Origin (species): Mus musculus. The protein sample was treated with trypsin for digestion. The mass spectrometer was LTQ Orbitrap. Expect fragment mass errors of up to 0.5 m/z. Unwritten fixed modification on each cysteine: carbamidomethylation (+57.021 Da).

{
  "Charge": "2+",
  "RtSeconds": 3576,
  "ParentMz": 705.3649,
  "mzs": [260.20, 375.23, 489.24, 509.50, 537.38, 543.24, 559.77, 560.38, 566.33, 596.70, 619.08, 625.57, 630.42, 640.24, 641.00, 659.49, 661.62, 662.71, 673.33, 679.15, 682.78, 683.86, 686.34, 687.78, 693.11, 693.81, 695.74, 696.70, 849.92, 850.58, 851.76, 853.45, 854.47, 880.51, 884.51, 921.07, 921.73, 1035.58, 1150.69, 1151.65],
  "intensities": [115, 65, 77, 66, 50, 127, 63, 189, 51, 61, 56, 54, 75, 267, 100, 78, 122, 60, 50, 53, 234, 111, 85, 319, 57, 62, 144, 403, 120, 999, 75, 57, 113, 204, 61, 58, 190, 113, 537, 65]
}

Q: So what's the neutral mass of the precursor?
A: 1408.715 Da, found by subtracting 1.00728 from the m/z and multiplying the difference by 2.

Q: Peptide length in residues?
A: 13 residues long.

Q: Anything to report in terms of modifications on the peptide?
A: Yes. To be listed: a heavy SILAC label on K13.

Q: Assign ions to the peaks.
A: y5 = 509.50, y8 = 850.58, y9 = 921.73, y10 = 1035.58, y11 = 1150.69, b2 = 260.20, b3 = 375.23, b4 = 489.24, b5 = 560.38, b5-NH3 = 543.24, b8-NH3 = 884.51, prec-H2O^2 = 696.70, y8 13C = 851.76, y11 13C = 1151.65

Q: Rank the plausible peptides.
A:
1) MQDNAPLMTALAK(+6) (confidence 99%)

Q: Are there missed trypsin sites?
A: No.

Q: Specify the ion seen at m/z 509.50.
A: It is y5 at m/z 509.50: the last 5 residues (TALAK), charge 1+.

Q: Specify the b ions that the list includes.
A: b2, b3, b4 and b5.